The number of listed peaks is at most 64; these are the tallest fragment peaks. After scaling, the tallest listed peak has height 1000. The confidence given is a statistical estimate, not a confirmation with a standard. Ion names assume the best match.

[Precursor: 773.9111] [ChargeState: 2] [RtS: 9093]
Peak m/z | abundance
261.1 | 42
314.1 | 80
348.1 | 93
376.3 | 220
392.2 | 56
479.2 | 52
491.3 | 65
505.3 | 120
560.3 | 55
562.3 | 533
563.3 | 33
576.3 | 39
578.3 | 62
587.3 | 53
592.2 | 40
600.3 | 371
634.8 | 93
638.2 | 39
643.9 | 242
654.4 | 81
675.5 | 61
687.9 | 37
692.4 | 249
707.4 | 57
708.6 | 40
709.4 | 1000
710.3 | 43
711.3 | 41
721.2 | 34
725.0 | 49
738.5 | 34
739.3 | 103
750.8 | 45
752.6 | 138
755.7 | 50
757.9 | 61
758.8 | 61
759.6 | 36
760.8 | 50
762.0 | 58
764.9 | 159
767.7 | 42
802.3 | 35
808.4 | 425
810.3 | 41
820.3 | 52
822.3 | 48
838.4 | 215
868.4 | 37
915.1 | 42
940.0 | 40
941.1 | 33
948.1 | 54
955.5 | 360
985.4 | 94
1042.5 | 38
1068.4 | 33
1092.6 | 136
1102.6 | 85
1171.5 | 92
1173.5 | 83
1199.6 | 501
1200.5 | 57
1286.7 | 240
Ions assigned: {"709.4": "y4", "562.3": "y3", "1199.6": "y8", "808.4": "y5", "600.3": "y8 2+", "955.5": "y6", "692.4": "y4-NH3 or y10 2+", "643.9": "y9 2+", "1286.7": "y9", "376.3": "y1", "838.4": "b7", "764.9": "precursor-H2O 2+", "505.3": "y2", "739.3": "b6", "985.4": "b8", "634.8": "y9-H2O 2+", "348.1": "b3", "1171.5": "b10", "1102.6": "y7", "1200.5": "y8 isotope", "820.3": "b7-H2O", "710.3": "y4 isotope", "261.1": "b2", "592.2": "b5", "1042.5": "b9", "721.2": "b6-H2O", "563.3": "y3 isotope"}
Likeliest peptide: YPSPFFVFGEK[+229.1629] (99%)
Chemical formula: C75[13C]4H108N13[15N]O18
Error: +0.4 ppm
Bonds covered: 9 of 10
Source protein: ATP-dependent RNA helicase A (DHX9, Q08211)
Residues: 1038-1048
Organism: Homo sapiens

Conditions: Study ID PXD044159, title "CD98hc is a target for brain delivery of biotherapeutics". Derived from Homo sapiens. The study engineers an Fc-based transport vehicle binding CD98hc (SLC3A2) to carry antibodies across the blood-brain barrier, and characterises its kinetics and biodistribution in knock-in mice and cynomolgus monkeys. These runs are TMT-multiplexed proteomics of isolated brain vessels (capillaries), likely used to profile membrane transporter targets such as CD98hc at the blood-brain barrier. The runs are two TMT sets, each split into 8 high-pH fractions. The protein sample was treated with trypsin for digestion. The instrument in this experiment was Orbitrap Fusion; ions were fragmented by CID. Fragment masses are of low resolution, good to about 0.5 m/z.